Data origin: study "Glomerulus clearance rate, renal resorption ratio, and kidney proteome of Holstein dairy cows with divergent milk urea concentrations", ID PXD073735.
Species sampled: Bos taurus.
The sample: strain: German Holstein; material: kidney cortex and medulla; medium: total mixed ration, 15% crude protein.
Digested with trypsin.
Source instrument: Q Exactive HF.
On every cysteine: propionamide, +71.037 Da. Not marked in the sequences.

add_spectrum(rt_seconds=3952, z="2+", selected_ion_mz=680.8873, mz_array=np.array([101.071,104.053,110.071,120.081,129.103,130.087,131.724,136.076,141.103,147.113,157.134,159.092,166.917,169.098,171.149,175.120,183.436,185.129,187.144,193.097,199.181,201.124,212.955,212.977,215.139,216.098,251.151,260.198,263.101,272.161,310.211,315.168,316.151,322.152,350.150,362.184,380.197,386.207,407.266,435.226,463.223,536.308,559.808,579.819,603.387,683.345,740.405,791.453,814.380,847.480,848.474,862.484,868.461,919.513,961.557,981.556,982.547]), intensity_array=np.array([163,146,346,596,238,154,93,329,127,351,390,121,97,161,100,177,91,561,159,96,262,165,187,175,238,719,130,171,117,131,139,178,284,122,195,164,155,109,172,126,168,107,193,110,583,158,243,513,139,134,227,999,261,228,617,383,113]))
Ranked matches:
  ALSQVAGMPVFLK [99%]
Modifications: none
Monoisotopic mass: 1359.7584 Da
Mass error: +1.2 ppm
Bonds covered: 9 of 12
From protein: L-serine deaminase (SDSL, A5PKH5)
Location: 25-37
Taxon: Bos taurus
Observed mass: 1359.760 Da
Marked peaks:
mz,ion
862.484,y8
216.098,SQ internal
961.557,y9
120.081,immonium F
603.387,y5
185.129,b2
791.453,y7
157.134,a2
147.113,y1
129.103,y1-H2O
315.168,SQV internal
407.266,y3
260.198,y2
201.124,LS internal
101.071,immonium Q
130.087,y1-NH3
104.053,immonium M
272.161,b3
579.819,y11-H2O^2+
386.207,SQVA internal